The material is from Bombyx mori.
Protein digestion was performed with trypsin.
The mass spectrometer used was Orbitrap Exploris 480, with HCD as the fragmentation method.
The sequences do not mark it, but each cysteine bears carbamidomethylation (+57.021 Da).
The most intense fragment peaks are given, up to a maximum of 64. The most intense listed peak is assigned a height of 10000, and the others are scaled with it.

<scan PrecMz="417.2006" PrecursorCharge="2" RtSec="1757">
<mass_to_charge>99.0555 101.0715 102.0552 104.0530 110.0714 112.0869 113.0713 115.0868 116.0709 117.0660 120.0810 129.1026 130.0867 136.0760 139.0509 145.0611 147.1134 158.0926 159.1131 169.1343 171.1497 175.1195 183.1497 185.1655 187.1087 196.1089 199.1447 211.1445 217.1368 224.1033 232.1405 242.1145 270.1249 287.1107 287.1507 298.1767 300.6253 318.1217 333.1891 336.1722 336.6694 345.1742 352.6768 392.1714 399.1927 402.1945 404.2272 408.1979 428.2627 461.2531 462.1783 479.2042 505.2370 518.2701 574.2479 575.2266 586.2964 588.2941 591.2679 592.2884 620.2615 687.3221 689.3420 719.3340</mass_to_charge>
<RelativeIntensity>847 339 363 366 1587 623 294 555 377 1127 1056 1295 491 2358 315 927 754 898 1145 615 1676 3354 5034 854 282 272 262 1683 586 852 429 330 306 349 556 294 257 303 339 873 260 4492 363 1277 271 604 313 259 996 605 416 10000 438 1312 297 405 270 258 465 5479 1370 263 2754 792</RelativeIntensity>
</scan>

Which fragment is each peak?
175.1195 y1 +R | 392.1714 y3 +GC | 479.2042 y4 +S | 592.2884 y5 +L | 689.3420 y6 +P | 345.1742 y6++ | 145.0611 b2 +GS | 242.1145 b3 +P | 158.0926 y1-NH3 | 318.1217 y2-NH3 | 462.1783 y4-NH3 | 336.1722 y6-H2O++ | 224.1033 b3-H2O | 117.0660 a2 | 408.1979 p-H2O++ | 183.1497 internal-PL-CO | 211.1445 internal-PL | 298.1767 internal-SPL | 112.0869 Imm-R-NH3

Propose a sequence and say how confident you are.
GSPLSGCR [0.99]

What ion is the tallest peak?
At m/z 479.2042: y4, corresponding to the last 4 residues (SGCR), charge 1+.